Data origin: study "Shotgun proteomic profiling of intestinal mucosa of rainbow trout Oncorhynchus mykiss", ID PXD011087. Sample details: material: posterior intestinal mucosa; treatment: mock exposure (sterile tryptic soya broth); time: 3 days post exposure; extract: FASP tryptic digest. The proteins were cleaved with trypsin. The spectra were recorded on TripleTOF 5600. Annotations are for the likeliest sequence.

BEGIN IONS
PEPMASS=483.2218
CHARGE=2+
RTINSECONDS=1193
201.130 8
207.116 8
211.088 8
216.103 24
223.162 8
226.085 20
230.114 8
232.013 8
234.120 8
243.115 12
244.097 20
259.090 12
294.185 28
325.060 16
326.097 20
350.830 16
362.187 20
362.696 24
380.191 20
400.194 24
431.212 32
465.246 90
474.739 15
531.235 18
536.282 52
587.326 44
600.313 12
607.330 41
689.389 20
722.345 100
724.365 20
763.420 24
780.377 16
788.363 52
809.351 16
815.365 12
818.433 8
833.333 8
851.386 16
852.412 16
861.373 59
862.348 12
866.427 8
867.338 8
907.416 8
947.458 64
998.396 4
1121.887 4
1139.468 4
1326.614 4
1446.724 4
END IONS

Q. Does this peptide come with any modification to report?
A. Modifications to report: none.

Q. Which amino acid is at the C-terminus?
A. Lysine (K).

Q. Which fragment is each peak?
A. y2 at 294.185 | y4 at 465.246 | y5 at 536.282 | y6 at 607.330 | y7 at 722.345 | y8 at 851.386 | b2 at 244.097 | b2-H2O at 226.085

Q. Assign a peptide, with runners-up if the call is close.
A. NEDAAGNFK (0.99)

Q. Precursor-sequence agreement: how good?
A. Error +4.2 ppm vs. calculated m/z 483.2198.

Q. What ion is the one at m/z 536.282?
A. The signal at m/z 536.282 is annotated y5: the last 5 residues (AGNFK), charge 1+.